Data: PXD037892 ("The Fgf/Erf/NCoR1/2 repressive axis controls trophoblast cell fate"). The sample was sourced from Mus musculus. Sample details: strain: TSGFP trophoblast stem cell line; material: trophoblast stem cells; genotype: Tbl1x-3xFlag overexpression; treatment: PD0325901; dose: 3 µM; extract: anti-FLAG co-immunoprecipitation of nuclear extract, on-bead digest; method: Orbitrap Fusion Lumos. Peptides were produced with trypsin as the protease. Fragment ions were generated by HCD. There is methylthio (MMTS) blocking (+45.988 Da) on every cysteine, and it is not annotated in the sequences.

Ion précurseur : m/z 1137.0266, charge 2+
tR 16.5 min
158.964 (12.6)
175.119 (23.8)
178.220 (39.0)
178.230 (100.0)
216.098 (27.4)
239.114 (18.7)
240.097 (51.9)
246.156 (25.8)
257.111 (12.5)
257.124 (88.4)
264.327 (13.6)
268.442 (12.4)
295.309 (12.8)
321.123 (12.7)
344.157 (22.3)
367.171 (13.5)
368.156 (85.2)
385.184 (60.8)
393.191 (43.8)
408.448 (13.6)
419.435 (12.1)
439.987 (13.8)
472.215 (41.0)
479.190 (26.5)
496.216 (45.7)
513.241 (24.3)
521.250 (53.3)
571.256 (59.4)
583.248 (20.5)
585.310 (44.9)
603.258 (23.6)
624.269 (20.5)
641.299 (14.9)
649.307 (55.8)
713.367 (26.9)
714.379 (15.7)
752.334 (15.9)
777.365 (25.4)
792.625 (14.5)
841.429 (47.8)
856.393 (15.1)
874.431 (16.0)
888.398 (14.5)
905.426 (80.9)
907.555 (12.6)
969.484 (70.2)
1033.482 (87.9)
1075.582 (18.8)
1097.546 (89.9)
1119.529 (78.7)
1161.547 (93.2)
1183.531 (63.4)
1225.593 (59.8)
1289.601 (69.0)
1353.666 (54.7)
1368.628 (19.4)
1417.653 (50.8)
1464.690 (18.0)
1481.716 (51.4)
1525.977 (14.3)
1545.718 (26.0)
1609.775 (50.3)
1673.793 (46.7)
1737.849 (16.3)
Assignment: SQQQQQQQQQQQQQQM(+15.99)AR (confidence 0.99)
Chemical formula: C87H145N35O35S; Error: +1.0 ppm; Explained intensity: 55%; Species: Mus musculus; Observed mass: 2272.039 Da; Order taken from the database: S1-Q2
Explained peaks:
y1: 175.119
y2: 246.156
y3: 393.191
y4: 521.250
y5: 649.307
y6: 777.365
y7: 905.426
y8: 1033.482
y9: 1161.547
y10: 1289.601
y11: 1417.653
y12: 1545.718
b2: 216.098
b3: 344.157
b4: 472.215
b7: 856.393
b11: 1368.628
y5-CH4SO: 585.310
y6-CH4SO: 713.367
y7-CH4SO: 841.429
y7-NH3: 888.398
y8-CH4SO: 969.484
y9-CH4SO: 1097.546
y11-CH4SO: 1353.666
y12-CH4SO: 1481.716
y13-CH4SO: 1609.775
b5-NH3: 583.248
QQQ internal: 385.184
QQQQ internal: 513.241